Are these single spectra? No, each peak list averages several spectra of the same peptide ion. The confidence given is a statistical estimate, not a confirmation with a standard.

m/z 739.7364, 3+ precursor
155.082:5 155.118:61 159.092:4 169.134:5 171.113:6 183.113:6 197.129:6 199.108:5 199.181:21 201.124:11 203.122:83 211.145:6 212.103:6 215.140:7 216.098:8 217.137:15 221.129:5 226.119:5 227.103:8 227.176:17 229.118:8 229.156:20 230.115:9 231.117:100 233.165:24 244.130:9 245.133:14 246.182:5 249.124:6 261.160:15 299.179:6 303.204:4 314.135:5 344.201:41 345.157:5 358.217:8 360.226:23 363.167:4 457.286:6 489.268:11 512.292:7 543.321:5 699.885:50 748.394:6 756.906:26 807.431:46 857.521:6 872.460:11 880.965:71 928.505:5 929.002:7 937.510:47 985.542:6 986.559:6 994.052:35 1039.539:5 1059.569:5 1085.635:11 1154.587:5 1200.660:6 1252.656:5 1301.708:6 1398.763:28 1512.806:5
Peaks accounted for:
| m/z | ion |
|---|---|
| 246.182 | y2 |
| 303.204 | y3 |
| 360.226 | y4 |
| 489.268 | y5 |
| 857.521 | y8 |
| 986.559 | y9 |
| 1085.635 | y10 |
| 543.321 | y10^2 |
| 1200.660 | y11 |
| 1301.708 | y12 |
| 1398.763 | y13 |
| 699.885 | y13^2 |
| 1512.806 | y14 |
| 756.906 | y14^2 |
| 807.431 | y15^2 |
| 880.965 | y16^2 |
| 937.510 | y17^2 |
| 994.052 | y18^2 |
| 1059.569 | y19^2 |
| 231.117 | b2 |
| 344.201 | b3 |
| 457.286 | b4 |
| 229.156 | y2-17 |
| 748.394 | y14-17^2 |
| 872.460 | y16-17^2 |
| 928.505 | y17-18^2 |
| 929.002 | y17-17^2 |
| 985.542 | y18-17^2 |
| 203.122 | a2 |
| 171.113 | int. PT-28 |
| 199.108 | int. PT |
| 199.181 | int. LL-28 |
| 201.124 | int. VE-28 |
| 212.103 | int. NP |
| 216.098 | int. TN |
| 217.137 | int. ML-28 |
| 221.129 | int. FT-28 |
| 227.176 | int. LL |
| 229.118 | int. VE |
| 233.165 | int. LF-28 |
| 245.133 | int. ML |
| 249.124 | int. FT |
| 261.160 | int. LF |
| 314.135 | int. PTD |
| 345.157 | int. FTN-18 |
| 358.217 | int. MLL |
| 363.167 | int. FTN |
Hits:
1. VMLLFTNPTDVERLVEGGVK (prob. 0.99)
Calculated mass: 2216.1875 Da; Bonds covered: 16 of 19; Organism: Escherichia coli; Residues whose order the peaks leave open: R13-V15, V19-K20

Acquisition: Source species: Escherichia coli. Fragmentation = HCD.